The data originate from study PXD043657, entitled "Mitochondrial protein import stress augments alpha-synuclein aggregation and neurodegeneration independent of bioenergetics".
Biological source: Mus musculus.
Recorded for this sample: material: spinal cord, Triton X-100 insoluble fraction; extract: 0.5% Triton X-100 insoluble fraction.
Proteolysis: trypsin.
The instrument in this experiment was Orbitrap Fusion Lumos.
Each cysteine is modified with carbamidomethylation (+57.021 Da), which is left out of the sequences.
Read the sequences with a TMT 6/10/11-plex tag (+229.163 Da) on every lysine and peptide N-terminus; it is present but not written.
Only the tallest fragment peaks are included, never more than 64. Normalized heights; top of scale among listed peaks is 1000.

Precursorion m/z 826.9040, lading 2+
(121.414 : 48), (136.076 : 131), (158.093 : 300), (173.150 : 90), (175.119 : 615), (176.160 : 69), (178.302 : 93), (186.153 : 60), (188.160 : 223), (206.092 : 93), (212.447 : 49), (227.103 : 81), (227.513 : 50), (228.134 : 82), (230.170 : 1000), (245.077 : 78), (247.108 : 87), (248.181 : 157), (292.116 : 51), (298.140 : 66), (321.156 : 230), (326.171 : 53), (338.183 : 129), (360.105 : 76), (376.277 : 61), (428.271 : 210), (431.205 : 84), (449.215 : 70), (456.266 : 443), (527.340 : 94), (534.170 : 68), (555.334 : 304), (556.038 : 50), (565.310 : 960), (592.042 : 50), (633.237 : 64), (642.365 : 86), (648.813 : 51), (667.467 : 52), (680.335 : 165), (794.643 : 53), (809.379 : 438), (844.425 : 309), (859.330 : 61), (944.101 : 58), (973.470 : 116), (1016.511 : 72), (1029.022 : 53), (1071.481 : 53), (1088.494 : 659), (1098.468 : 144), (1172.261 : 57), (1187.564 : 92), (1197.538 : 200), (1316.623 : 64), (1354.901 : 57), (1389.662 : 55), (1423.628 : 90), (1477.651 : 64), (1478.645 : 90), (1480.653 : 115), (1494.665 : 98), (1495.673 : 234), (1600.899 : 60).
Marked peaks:
immonium Y: 136.076
y1-NH3: 158.093
y1: 175.119
int. VQ: 228.134
whole tag: 230.170
int. DE: 245.077
y2-NH3: 321.156
y2: 338.183
int. DED: 360.105
a2: 428.271
y3-NH3: 449.215
b2: 456.266
a3: 527.340
b3: 555.334
y4: 565.310
b4: 642.365
y5: 680.335
y6: 809.379
b6: 844.425
b7: 973.470
b8: 1088.494
y9: 1098.468
b9: 1187.564
y10: 1197.538
Proposed peptide: PEVSSDEDVQYR
Estimated probability: 99%
Modified residues: only the fixed ones | Calculated monoisotopic mass: 1651.7892 Da | Error: +2.5 ppm | Share of listed intensity explained: 69% | From protein: Trifunctional enzyme subunit alpha, mitochondrial (Hadha, Q8BMS1) | Residues: 665-676 | Protein's organism: Mus musculus | Measured neutral mass: 1651.793 Da